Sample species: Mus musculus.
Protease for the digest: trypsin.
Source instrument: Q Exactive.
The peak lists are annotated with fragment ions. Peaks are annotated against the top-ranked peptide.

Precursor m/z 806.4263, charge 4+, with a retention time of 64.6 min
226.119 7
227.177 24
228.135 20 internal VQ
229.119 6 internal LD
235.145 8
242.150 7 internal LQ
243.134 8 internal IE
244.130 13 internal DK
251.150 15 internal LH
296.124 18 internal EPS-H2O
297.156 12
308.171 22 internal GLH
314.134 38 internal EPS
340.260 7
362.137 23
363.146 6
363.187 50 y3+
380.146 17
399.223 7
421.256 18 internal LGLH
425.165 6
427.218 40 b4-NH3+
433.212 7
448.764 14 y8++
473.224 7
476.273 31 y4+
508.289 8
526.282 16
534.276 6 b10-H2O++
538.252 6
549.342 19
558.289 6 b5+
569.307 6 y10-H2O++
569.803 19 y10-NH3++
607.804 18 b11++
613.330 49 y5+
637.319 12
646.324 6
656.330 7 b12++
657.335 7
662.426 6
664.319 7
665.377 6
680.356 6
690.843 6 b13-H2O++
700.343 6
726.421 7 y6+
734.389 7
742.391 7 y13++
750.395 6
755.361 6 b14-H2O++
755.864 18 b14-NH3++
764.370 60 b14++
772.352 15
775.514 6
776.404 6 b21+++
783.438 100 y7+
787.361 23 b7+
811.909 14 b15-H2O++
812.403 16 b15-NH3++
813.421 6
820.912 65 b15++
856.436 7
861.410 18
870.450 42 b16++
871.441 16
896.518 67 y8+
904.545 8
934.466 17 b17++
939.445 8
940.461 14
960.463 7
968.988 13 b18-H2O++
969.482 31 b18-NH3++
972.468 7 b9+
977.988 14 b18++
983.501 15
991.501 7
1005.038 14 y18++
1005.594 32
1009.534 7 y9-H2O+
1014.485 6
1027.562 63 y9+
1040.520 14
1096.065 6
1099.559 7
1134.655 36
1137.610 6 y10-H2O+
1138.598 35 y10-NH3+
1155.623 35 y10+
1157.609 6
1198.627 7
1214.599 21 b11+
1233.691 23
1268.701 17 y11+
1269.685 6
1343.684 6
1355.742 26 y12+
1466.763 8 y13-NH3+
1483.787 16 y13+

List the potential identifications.
SLDKNNDGKIEPSEIVQSLQMLGLHISEK
Est. probability: 99%
Runners-up: n/a

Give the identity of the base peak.
m/z 783.438 is assigned as y7+, that is, the last 7 residues (GLHISEK), charge 1+.

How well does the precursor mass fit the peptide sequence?
The m/z calculates to 806.4223, so the error is +4.9 ppm.

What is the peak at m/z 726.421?
It is y6+ at m/z 726.421: the last 6 residues (LHISEK), charge 1+.